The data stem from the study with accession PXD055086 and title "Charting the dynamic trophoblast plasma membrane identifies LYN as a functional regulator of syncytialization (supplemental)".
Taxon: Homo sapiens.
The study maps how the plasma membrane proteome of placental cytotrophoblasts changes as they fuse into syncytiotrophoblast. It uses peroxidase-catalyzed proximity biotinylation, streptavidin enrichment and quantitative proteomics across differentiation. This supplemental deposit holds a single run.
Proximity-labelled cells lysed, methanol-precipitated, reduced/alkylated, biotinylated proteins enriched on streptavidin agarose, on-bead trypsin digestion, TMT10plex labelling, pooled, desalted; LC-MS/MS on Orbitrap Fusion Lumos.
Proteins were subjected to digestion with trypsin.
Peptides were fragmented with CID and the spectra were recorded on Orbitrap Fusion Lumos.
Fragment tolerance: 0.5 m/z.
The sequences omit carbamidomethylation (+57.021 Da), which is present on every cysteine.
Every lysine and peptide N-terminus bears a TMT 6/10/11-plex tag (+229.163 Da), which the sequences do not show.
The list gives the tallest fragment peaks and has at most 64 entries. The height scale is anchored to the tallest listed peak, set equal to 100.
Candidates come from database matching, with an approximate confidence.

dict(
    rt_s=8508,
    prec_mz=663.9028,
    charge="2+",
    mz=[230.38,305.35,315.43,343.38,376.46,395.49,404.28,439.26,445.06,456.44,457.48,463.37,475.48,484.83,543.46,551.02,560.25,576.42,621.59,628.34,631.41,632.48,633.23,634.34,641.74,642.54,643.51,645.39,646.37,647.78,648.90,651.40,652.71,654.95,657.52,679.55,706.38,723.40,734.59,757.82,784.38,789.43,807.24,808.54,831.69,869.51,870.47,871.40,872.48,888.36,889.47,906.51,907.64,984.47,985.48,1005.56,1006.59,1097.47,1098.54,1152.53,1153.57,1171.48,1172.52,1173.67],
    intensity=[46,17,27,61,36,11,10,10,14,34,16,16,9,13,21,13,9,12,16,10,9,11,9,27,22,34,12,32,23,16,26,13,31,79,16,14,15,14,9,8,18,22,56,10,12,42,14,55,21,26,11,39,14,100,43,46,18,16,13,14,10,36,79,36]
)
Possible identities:
1) IISYTVVFR	99%
Molecular formula: C61[13C]4H104N13[15N]O15; Error: +0.0 ppm; Share of listed intensity explained: 39%; Stretches of unproven order: T5-V6
Assignments: 784.38 = y6 | 871.40 = y7 | 984.47 = y8 | 343.38 = b1 | 456.44 = b2 | 543.46 = b3 | 706.38 = b4 | 906.51 = b6 | 1005.56 = b7 | 1152.53 = b8 | 789.43 = b5-H2O | 654.95 = prec-H2O++ | 872.48 = y7 isotope | 907.64 = b6 isotope | 985.48 = y8 isotope | 1006.59 = b7 isotope | 1153.57 = b8 isotope